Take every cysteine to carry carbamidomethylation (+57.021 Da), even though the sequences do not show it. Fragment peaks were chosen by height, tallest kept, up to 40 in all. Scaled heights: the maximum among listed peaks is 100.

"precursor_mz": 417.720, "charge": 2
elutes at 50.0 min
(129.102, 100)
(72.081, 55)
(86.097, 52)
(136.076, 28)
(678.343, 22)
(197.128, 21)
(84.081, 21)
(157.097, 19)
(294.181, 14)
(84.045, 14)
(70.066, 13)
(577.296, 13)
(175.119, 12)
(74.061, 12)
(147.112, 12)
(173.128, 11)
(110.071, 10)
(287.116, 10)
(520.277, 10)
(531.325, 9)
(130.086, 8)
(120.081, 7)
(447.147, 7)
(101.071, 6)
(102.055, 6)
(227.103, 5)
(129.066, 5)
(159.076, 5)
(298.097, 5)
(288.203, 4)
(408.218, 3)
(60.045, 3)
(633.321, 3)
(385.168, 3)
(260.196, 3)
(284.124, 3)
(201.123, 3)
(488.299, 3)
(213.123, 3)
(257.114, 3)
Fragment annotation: 147.112: y1, 294.181: y2, 520.277: y4, 577.296: y5, 678.343: y6, 157.097: b2, 130.086: y1-NH3, 129.102: a2, 159.076: int TG, 173.128: int VT-CO, 201.123: int VT, 227.103: int PE, 284.124: int GPE, 385.168: int TGPE, 70.066: Imm-P, 72.081: Imm-V, 74.061: Imm-T, 84.045: Imm-E-H2O, 84.081: Imm-K-NH3, 102.055: Imm-E, 120.081: Imm-F
Assignment: GVTGPEFK
Chance of being right: 0.99
Modified residues: none
Chemical formula: C38H59N9O12
Theoretical neutral mass: 833.4283 Da
Intensity explained: 65%
Source protein: Kinesin-like protein KIF21B (Kif21b, Q9QXL1)
Protein positions: 135-142
Taxon: Mus musculus
Precursor neutral mass: 833.425 Da
Residues the ladder does not order: G1-V2, P5-E6

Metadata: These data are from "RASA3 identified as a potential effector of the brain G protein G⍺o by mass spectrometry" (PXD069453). Sample origin: Mus musculus. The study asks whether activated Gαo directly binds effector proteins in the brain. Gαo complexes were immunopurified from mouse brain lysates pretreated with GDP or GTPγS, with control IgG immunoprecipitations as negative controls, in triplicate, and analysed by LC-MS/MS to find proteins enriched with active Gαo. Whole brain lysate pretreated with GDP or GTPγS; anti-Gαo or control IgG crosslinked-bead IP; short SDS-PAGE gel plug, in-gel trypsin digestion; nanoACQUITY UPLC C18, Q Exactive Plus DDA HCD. The digestion used trypsin. Mass spectrometer used: Q Exactive Plus.